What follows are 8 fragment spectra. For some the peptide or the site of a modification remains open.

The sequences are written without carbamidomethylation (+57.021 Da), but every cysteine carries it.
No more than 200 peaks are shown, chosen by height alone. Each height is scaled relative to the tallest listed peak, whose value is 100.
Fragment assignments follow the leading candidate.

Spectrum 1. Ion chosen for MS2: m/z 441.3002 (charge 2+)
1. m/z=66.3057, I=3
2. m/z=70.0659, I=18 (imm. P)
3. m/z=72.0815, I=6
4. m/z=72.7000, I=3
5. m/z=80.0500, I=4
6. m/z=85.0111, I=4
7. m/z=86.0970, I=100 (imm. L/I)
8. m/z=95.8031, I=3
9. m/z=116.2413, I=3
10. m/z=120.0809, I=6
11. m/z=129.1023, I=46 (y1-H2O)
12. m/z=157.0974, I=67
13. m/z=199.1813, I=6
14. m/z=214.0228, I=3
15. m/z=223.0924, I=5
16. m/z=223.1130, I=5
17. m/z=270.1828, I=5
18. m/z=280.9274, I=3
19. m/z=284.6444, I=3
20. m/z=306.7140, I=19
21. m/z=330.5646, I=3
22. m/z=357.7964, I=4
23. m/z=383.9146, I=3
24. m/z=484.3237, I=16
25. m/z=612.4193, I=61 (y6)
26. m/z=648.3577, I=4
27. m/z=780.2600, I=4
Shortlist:
1. RIAIPIAK, 0.60

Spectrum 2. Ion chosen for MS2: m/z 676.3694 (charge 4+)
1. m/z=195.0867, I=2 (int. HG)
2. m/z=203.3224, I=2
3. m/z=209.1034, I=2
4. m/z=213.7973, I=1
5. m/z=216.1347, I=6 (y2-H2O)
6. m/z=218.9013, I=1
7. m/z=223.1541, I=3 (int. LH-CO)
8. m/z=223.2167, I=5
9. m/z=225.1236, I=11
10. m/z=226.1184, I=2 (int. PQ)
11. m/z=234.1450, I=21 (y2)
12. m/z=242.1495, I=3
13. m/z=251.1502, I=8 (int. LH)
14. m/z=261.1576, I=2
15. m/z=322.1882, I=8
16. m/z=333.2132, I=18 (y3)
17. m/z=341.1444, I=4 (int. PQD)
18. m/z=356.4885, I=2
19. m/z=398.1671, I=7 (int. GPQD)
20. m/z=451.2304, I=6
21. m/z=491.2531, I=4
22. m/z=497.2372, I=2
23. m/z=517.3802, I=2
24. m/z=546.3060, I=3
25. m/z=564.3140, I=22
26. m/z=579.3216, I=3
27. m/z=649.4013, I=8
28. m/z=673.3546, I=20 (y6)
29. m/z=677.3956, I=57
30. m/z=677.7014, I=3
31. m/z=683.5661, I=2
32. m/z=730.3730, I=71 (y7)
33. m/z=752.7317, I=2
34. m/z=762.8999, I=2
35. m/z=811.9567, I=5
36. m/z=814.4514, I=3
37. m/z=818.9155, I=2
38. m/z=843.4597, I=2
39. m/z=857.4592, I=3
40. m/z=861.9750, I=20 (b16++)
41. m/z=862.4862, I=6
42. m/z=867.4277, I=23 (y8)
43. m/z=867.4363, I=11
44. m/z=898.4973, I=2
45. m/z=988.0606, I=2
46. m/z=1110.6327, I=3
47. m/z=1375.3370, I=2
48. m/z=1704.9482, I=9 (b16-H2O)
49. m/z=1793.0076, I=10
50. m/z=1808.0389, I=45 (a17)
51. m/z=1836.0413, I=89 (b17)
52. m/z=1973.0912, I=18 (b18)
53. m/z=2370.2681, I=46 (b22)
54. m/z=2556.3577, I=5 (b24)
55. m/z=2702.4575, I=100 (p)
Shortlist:
1. VAEALRQELGRIEGVTLHGPQDVSK, 0.90

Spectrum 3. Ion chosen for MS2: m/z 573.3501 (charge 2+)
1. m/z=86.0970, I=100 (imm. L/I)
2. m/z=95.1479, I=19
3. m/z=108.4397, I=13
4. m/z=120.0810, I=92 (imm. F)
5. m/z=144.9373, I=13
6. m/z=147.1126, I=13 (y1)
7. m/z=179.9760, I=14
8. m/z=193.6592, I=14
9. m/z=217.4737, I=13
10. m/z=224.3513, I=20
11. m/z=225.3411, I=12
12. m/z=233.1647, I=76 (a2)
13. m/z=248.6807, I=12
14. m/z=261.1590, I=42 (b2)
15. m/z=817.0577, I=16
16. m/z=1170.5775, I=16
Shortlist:
1. LFQELLAALK, 0.60

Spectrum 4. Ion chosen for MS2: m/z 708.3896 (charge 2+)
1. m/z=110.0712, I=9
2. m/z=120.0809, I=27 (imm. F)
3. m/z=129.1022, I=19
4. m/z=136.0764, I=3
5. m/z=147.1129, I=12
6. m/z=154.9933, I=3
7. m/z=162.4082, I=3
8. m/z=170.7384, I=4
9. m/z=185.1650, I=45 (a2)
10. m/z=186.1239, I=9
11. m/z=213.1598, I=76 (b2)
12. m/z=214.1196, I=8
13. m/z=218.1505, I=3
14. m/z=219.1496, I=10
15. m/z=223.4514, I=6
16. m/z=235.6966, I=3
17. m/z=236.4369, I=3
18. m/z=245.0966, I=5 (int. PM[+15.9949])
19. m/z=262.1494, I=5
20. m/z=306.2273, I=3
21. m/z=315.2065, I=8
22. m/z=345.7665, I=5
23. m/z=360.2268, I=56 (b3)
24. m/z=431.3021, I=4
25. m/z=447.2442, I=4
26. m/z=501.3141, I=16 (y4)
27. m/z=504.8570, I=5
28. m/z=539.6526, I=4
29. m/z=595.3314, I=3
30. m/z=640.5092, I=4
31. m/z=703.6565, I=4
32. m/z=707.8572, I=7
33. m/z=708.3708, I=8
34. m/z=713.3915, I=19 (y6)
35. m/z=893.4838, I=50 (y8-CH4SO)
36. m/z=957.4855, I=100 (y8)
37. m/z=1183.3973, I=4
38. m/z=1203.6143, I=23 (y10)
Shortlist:
1. IVFVPM[+15.9949]PDKPTR, 0.90

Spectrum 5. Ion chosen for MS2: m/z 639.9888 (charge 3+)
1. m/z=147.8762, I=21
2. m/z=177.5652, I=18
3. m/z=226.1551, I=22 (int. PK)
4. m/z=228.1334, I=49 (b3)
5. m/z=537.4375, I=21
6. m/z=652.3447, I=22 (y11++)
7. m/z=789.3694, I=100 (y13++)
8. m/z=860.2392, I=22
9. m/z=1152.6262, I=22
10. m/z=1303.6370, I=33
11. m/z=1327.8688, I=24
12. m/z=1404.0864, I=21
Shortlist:
1. GGIICNPKEMSKGELER, 0.60

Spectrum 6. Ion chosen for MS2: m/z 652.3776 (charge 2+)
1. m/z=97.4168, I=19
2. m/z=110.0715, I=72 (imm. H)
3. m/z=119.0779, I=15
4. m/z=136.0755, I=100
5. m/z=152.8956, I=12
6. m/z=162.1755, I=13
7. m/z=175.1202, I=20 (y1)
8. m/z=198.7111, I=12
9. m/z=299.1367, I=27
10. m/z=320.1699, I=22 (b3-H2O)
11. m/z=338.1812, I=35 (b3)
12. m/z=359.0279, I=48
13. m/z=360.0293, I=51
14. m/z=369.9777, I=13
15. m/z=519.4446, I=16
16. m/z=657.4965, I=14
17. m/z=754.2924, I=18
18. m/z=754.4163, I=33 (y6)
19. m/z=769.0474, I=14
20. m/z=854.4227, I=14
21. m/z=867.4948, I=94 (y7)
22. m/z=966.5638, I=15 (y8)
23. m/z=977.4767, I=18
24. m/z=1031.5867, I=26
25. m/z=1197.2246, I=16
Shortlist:
1. ISHVLSHEILR, 0.90

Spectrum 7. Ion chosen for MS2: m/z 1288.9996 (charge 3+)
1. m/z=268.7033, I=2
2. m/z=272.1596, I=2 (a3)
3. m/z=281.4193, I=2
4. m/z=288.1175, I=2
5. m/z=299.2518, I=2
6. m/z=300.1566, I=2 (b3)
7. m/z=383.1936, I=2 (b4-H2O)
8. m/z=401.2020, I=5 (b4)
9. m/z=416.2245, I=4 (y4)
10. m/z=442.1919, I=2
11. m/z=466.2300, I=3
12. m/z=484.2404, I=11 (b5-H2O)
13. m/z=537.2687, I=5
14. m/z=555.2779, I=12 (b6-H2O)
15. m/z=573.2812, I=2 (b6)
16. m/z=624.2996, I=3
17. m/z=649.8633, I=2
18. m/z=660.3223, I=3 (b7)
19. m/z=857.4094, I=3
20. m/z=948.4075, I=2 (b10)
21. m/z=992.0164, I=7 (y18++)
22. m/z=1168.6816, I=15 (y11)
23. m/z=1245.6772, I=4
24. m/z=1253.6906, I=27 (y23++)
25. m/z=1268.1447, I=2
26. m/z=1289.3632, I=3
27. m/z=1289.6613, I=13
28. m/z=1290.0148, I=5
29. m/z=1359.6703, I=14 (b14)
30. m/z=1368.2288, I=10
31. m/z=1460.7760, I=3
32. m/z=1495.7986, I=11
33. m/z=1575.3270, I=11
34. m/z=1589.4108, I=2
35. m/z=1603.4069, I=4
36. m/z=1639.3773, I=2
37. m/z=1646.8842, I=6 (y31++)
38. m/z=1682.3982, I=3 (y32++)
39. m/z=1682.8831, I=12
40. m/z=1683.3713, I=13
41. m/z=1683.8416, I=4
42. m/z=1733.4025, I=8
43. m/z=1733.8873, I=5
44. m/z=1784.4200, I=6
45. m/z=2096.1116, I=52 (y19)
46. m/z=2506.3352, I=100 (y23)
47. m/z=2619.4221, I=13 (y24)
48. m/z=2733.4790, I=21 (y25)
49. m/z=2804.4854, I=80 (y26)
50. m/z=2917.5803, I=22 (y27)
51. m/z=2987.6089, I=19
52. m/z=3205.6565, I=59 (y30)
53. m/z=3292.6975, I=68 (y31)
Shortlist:
1. ADITTASGCAIANIPVVDLPEEMAKEPLSSLVRPGSR, 0.90

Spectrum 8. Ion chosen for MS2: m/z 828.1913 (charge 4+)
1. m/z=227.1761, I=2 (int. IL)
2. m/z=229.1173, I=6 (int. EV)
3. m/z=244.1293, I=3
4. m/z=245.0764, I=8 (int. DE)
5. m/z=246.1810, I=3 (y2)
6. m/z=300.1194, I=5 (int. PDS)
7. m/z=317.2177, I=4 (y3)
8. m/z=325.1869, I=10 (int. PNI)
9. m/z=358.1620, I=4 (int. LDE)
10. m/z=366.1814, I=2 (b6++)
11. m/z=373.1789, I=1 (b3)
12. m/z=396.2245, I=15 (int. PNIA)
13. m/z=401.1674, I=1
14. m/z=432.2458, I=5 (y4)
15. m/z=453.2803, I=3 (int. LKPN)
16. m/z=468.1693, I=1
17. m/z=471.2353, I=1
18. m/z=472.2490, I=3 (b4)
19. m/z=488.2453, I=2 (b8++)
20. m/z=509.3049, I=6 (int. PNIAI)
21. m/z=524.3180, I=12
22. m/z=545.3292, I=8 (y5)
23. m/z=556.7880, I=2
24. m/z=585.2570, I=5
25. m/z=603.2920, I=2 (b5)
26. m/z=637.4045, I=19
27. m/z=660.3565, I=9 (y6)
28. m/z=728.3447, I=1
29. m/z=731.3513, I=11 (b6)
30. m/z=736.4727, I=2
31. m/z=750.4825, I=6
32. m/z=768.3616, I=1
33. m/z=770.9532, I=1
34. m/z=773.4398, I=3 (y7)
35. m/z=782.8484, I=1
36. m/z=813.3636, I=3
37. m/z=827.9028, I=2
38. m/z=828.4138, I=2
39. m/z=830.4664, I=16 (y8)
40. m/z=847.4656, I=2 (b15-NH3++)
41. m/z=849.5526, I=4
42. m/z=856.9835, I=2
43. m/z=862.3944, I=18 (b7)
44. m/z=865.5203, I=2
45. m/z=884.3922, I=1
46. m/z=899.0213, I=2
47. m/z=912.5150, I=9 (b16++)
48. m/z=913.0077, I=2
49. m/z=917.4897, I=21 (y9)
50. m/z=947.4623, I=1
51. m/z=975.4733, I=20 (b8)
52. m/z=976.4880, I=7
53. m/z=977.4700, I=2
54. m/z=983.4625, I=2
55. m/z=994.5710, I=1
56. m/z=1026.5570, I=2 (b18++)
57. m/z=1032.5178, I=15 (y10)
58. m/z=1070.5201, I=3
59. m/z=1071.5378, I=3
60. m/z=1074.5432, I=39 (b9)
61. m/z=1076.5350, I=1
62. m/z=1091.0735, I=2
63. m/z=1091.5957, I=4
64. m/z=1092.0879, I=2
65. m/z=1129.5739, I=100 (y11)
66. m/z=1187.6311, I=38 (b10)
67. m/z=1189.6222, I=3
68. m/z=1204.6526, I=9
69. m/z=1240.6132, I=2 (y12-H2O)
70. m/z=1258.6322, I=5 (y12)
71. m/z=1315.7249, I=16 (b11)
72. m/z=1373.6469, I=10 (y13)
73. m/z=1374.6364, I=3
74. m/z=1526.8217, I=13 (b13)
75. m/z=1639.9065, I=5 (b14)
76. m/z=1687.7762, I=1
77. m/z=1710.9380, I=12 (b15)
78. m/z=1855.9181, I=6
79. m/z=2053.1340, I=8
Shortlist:
1. RSEVMQMLVLKPNIAILDEPDSGLDIDAVK, 0.99

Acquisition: Species: Nitrososphaera viennensis EN76. Digestion protease: trypsin. For these measurements the instrument was Q Exactive Plus. Fragments with a clear isotope pattern were recalculated as singly charged ions.